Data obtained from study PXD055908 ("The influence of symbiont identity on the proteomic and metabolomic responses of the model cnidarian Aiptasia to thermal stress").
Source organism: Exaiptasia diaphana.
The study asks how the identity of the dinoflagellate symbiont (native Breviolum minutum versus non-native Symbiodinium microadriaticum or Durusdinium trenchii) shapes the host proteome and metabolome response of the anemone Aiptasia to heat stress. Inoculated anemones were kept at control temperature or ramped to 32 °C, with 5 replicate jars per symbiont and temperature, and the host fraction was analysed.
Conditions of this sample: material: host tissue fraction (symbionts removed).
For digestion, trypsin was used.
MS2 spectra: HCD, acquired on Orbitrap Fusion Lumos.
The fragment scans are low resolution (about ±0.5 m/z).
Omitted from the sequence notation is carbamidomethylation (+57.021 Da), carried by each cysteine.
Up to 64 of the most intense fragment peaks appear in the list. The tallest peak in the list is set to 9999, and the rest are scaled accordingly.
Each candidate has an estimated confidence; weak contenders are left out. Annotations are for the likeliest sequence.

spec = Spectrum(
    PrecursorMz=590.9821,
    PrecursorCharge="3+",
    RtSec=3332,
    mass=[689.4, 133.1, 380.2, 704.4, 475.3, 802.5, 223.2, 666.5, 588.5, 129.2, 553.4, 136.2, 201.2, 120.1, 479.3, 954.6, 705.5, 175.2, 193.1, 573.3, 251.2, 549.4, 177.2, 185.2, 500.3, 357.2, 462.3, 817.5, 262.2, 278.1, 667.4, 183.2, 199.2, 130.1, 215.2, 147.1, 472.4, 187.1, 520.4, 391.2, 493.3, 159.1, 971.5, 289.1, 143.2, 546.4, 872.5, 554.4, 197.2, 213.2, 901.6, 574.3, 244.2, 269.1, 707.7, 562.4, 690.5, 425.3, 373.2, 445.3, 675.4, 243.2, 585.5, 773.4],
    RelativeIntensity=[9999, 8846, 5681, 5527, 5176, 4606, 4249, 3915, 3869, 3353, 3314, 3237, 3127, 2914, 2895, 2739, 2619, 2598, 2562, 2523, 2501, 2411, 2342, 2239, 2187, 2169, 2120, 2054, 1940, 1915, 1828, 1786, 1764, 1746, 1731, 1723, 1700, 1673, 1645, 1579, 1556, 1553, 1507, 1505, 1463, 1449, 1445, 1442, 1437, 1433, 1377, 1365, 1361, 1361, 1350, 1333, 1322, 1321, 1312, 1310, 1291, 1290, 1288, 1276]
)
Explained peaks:
147.1  y1 +K
262.2  y2 +D
391.2  y3 +E
520.4  y4 +E
704.4  y6 +IA
817.5  y7 +I
357.2  b3 +KLD
666.5  b6 +PVI
954.6  b8 +CQ
129.2  y1-H2O
244.2  y2-H2O
373.2  y3-H2O
573.3  y5-H2O
553.4  b5 or y9++
667.4  b6 13C
705.5  y6 13C
Proposed peptide: KLDPVICQIIAEEDK
How sure: 99%
Runners-up: n/a
Calculated mass: 1769.9233 Da; Precursor mass error: +0.6 ppm; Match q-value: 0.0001; From protein: GST C-terminal domain-containing protein (A0A913XD48); Location: 30-44; Species: Exaiptasia diaphana; Measured neutral mass: 1769.924 Da